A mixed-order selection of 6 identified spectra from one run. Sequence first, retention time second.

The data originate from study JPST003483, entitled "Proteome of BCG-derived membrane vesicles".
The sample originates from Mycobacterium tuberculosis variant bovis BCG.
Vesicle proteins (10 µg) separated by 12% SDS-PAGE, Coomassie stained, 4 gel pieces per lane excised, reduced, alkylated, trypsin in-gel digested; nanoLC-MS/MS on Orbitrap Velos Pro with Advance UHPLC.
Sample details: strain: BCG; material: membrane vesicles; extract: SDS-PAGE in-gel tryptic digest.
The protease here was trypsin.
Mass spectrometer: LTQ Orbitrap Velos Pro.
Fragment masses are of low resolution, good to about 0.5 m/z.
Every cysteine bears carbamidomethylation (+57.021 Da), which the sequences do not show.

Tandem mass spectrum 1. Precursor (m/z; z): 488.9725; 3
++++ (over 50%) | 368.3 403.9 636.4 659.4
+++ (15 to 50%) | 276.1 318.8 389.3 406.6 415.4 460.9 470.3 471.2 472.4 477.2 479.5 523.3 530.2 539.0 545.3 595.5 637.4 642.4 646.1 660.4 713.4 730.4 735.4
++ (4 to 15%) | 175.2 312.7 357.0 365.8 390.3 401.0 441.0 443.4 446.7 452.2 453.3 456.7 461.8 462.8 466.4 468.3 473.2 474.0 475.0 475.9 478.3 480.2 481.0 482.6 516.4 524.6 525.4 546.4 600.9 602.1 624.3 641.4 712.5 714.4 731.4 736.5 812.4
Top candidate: RLPVGIVANGVLTR (almost certain, 99%)
Explained peaks:
y1 175.2
y2 276.1
y3 389.3
y5 545.3
y6 659.4
y7 730.4
y7^2 365.8
y8^2 415.4
b4 466.4
b5 523.3
b6 636.4
b6^2 318.8
b7 735.4
b7^2 368.3
b8^2 403.9
b9^2 460.9
b11^2 539.0
b12^2 595.5
y4-H2O 470.3
y4-NH3 471.2
y8-NH3 812.4
b13^2 or y13-H2O^2 646.1
y3+i 390.3
y5+i 546.4
b6+i 637.4
y6+i 660.4
y7+i 731.4
b7+i 736.5
RT: 30.5 min

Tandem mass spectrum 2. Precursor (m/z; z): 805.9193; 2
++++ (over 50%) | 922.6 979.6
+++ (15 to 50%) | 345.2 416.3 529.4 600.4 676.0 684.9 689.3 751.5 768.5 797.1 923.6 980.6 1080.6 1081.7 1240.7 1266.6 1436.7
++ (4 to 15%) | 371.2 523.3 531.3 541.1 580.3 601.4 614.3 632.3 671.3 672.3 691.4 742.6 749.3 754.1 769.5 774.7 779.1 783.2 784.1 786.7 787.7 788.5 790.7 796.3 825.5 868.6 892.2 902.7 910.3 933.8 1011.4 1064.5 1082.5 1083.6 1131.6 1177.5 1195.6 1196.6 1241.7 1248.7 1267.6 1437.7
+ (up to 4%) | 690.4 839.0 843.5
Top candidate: LEQCTGPGPAALAGIR (almost certain, 99%)
Explained peaks:
y3 345.2
y4 416.3
y5 529.4
y6 600.4
y8 768.5
y10 922.6
y11 979.6
y12 1080.6
y13 1240.7
y14^2 684.9
y15^2 749.3
b3 371.2
b4 531.3
b5 632.3
b6 689.3
b8 843.5
b10 1011.4
b11 1082.5
b12 1195.6
b13 1266.6
b15 1436.7
y14-H2O^2 676.0
b5-H2O 614.3
b6-H2O 671.3
b11-H2O 1064.5
b12-H2O 1177.5
b13-H2O 1248.7
y9 or b8-H2O 825.5
p-H2O^2 797.1
y6+i 601.4
b6+i 690.4
y10+i 923.6
y11+i 980.6
y12+i 1081.7
b11+i 1083.6
b12+i 1196.6
y13+i 1241.7
b13+i 1267.6
b15+i 1437.7
RT: 29.7 min

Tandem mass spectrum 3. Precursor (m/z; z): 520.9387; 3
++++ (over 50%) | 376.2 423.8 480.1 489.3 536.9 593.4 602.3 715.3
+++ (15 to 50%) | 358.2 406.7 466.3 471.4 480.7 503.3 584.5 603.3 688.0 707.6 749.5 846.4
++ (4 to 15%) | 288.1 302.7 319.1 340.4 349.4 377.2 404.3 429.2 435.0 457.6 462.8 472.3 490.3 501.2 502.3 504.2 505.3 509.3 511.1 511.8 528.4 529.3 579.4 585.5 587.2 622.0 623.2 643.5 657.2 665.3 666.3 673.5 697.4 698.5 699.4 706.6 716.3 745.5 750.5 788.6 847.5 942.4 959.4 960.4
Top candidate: ADERDQPFLLGATK (almost certain, 99%)
Explained peaks:
y3 319.1
y4 376.2
y5 489.3
y6 602.3
y7 749.5
y8 846.4
y8^2 423.8
y12^2 688.0
y13^2 745.5
b5 587.2
b6 715.3
b7^2 406.7
b8 959.4
b8^2 480.1
b9^2 536.9
b10^2 593.4
b11^2 622.0
b12^2 657.2
b8-NH3 942.4
a3 288.1
y4-H2O or b6^2 358.2
y4+i 377.2
y5+i 490.3
y6+i 603.3
b6+i 716.3
y7+i 750.5
y8+i 847.5
RT: 29.0 min

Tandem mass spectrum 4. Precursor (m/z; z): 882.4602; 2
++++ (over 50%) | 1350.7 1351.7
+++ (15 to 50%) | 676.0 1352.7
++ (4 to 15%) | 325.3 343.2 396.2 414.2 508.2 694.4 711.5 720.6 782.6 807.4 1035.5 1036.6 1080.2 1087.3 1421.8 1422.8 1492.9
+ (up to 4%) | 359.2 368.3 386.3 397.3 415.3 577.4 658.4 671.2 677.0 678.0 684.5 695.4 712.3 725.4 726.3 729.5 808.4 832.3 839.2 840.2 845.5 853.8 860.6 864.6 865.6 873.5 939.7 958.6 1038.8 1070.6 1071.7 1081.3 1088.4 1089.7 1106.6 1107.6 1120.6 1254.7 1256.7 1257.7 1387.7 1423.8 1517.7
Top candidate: SLAAAPFADILWMETK (almost certain, 99%)
Explained peaks:
y4 508.2
y5 694.4
y6 807.4
y8 1035.5
y9 1106.6
y11 1350.7
y11^2 676.0
y12 1421.8
y13 1492.9
y14^2 782.6
b4 343.2
b5 414.2
b7 658.4
b8 729.5
b11 1070.6
b12 1256.7
b13 1387.7
y3-H2O 359.2
b4-H2O 325.3
b5-H2O 396.2
a5 386.3
y12^2 or b8-H2O 711.5
p-H2O^2 873.5
b5+i 415.3
y5+i 695.4
y6+i 808.4
y8+i 1036.6
y11+i 1351.7
y12+i 1422.8
RT: 41.9 min

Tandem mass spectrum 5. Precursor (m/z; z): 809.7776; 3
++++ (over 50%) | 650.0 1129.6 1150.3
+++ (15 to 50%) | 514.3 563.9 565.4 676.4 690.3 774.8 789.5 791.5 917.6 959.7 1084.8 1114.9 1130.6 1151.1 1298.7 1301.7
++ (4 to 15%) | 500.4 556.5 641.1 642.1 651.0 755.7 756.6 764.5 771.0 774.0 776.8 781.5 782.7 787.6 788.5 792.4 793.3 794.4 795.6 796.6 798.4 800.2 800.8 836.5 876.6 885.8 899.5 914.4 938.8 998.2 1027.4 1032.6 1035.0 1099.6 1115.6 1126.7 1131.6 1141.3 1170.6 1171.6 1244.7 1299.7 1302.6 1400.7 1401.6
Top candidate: KAGYRPQLIVGDPDQISTEVLK (almost certain, 99%)
Explained peaks:
y6 676.4
y7 789.5
y8 917.6
y9 1032.6
y10 1129.6
y10^2 565.4
y11 1244.7
y12 1301.7
y13 1400.7
y20^2 1114.9
y21^2 1150.3
b8 914.4
b9^2 514.3
b10 1126.7
b10^2 563.9
b12 1298.7
b12^2 650.0
b16^2 876.6
b19^2 1035.0
b20^2 1084.8
y8-H2O 899.5
b21^2 or y21-H2O^2 1141.3
y10+i 1130.6
b12+i 1299.7
y12+i 1302.6
y13+i 1401.6
RT: 31.3 min

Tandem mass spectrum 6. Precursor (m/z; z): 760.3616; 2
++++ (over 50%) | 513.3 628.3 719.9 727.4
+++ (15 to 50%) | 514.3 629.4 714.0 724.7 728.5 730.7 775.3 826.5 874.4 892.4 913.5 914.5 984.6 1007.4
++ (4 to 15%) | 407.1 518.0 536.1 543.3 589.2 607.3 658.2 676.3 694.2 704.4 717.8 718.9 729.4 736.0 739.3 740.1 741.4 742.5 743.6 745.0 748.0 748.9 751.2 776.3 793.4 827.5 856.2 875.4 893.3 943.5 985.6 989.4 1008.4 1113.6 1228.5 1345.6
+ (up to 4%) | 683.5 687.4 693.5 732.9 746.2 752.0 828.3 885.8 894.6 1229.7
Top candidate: M[Oxidation]GSDEASVVDPQLR (almost certain, 99%)
Explained peaks:
y4 513.3
y5 628.3
y6 727.4
y7 826.5
y8 913.5
y9 984.6
y10 1113.6
y11 1228.5
b4 407.1
b5 536.1
b6 607.3
b7 694.2
b8 793.4
b9 892.4
b10 1007.4
b13 1345.6
b6-H2O 589.2
b7-H2O 676.3
b8-H2O 775.3
b9-H2O 874.4
b10-H2O 989.4
p-H2O^2 751.2
y4+i 514.3
y5+i 629.4
y6+i 728.5
b8-H2O+i 776.3
y7+i 827.5
b9+i 893.3
y8+i 914.5
y9+i 985.6
b10+i 1008.4
RT: 26.0 min